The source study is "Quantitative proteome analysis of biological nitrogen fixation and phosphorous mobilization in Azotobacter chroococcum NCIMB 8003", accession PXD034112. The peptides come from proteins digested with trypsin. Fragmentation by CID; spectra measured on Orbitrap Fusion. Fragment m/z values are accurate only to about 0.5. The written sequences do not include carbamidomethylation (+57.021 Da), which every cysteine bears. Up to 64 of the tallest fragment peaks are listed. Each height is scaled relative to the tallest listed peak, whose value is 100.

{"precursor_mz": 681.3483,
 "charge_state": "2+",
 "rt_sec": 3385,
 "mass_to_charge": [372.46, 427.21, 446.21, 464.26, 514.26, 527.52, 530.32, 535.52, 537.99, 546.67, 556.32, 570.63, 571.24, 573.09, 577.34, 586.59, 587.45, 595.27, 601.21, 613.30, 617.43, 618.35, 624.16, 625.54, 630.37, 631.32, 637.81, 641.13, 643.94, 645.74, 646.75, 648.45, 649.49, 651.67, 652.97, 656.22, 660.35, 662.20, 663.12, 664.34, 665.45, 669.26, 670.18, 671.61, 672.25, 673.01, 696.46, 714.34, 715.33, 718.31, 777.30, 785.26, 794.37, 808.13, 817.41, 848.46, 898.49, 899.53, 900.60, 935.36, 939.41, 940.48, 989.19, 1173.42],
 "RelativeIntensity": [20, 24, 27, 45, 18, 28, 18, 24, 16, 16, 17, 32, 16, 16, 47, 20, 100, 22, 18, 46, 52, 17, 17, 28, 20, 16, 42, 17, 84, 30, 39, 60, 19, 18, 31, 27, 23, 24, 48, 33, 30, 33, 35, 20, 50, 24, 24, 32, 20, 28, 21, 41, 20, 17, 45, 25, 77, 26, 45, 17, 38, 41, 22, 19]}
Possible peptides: {"VQQASAEALQM(ox)LG": 0.99}
Elemental formula: C56H96N16O21S; Precursor mass error: +12.0 ppm; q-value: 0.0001; Precursor neutral mass: 1360.682 Da; Residues the ladder does not order: V1-A4, Q10-G13
Peak annotations:
| m/z | ion |
|---|---|
| 427.21 | b4 |
| 446.21 | y4-H2O |
| 464.26 | y4 |
| 514.26 | b5 |
| 577.34 | y5 |
| 648.45 | y6 |
| 649.49 | y6 isotope |
| 672.25 | p-H2O++ |
| 696.46 | b7-H2O |
| 714.34 | b7 |
| 715.33 | b7 isotope |
| 777.30 | y7 |
| 785.26 | b8 |
| 848.46 | y8 |
| 898.49 | b9 |
| 899.53 | b9 isotope |
| 935.36 | y9 |